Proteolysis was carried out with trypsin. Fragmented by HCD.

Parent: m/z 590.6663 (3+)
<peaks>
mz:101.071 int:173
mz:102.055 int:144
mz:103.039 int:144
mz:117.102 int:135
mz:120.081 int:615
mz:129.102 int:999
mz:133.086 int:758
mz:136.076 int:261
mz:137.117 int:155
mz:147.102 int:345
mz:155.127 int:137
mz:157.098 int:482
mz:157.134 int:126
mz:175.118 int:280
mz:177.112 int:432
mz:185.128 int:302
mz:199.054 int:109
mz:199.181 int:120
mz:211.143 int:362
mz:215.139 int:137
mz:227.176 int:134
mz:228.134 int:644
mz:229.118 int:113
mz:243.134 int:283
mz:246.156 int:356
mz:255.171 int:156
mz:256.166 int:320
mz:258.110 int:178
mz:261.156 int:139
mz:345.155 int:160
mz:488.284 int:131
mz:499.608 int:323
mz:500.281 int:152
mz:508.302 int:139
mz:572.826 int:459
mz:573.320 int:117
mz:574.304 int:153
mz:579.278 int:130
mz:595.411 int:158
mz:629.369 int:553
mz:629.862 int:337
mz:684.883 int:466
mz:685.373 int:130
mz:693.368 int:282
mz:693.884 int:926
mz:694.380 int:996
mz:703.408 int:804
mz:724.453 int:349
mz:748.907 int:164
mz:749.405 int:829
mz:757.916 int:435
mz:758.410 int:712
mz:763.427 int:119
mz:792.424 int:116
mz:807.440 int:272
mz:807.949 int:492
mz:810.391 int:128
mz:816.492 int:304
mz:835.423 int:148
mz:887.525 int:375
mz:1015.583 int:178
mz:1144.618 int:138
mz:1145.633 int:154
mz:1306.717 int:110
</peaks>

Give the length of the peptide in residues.
16 residues.

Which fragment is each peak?
m/z 129.102: a(2)
m/z 694.380: y(12)++ iso1
m/z 693.884: y(12)++
m/z 749.405: y(13)-NH3++
m/z 703.408: y(6)
m/z 228.134: internal VQ
m/z 629.369: y(11)++
m/z 157.098: b(2)
m/z 684.883: y(12)-H2O++
m/z 572.826: y(10)++
m/z 757.916: y(13)++
m/z 887.525: y(8)
m/z 246.156: y(2)
m/z 256.166: b(3)
m/z 816.492: y(7)
m/z 185.128: internal AI
m/z 243.134: internal EL
m/z 175.118: y(1)
m/z 807.440: y(14)++
m/z 1015.583: y(9)
m/z 258.110: internal QE
m/z 101.071: imm(Q)
m/z 748.907: y(13)-H2O++
m/z 102.055: imm(E)
m/z 508.302: y(9)++
m/z 1144.618: y(10)
m/z 215.139: internal EL-CO
m/z 488.284: y(4)
m/z 685.373: y(12)-NH3++
m/z 157.134: internal AI-CO

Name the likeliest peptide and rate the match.
GVVQELQ[Deamidated]QAISKLEAR
Estimated probability: 0.98

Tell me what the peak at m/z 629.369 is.
m/z 629.369 is identified as y(11)++, representing the last 11 residues (LQQAISKLEAR), charge 2+.

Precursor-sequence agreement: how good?
Theoretical m/z = 590.6634, thus error = +4.9 ppm.

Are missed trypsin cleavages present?
Cleavage did not occur after K12; the total is 1.